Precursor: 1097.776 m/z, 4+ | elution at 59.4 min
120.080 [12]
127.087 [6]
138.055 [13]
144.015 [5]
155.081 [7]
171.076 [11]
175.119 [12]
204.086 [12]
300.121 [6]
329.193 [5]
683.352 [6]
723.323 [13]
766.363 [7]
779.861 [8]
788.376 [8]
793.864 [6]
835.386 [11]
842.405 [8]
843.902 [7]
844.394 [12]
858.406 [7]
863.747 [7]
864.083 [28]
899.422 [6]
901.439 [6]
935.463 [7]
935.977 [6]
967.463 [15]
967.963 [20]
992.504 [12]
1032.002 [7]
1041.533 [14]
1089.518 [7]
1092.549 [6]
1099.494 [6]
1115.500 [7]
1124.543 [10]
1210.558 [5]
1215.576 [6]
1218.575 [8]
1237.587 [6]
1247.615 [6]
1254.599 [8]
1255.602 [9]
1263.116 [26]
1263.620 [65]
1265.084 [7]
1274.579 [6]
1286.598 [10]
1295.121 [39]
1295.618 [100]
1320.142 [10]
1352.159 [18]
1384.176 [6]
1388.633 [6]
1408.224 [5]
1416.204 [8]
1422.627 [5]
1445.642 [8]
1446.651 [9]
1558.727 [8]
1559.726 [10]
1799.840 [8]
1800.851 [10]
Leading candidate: TPFVTHPGYDTGN[Deamidated]GIQLPGTSGQQPSVGQQM[Oxidation]IFEEHGFRR
Match confidence: less likely, 25%
Alternative assignments: TPFVTHPGYDTGN[Deamidated]GIQLPGTSGQQP[Oxidation]SVGQQMIFEEHGFRR [less likely, 20%]; TPFVTHPGYDTGN[Deamidated]GIQLP[Oxidation]GTSGQQPSVGQQMIFEEHGFRR [less likely, 10%]; anything else [about even, 45%]
Marked peaks (first sequence): imm. F at 120.080, y1 at 175.119, b6 at 683.352, b14 2+ at 723.323, b15 2+ at 779.861, y12-H2O 2+ at 788.376, b16-NH3 2+ at 835.386, b16 2+ at 843.902, y23 3+ at 863.747, y24 3+ at 901.439, y16 2+ at 967.463, y16 2+ isotope at 967.963, b10 at 1115.500, y22-H2O 2+ at 1237.587, y23-CH4SO 2+ at 1263.116, y23-CH4SO 2+ isotope at 1263.620, y23-NH3 2+ at 1286.598, y23 2+ at 1295.121, y23 2+ isotope at 1295.618, b26 2+ at 1320.142, b13 at 1388.633, b14 at 1445.642, b14 isotope at 1446.651, b15 at 1558.727, b15 isotope at 1559.726, b17 at 1799.840, b17 isotope at 1800.851

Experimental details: The biological material was derived from Homo sapiens. The sample: material: intervertebral disc; clinical group: degenerative disc disease. The peptides come from proteins digested with trypsin. The instrument was Q Exactive HF, and the fragmentation method was HCD.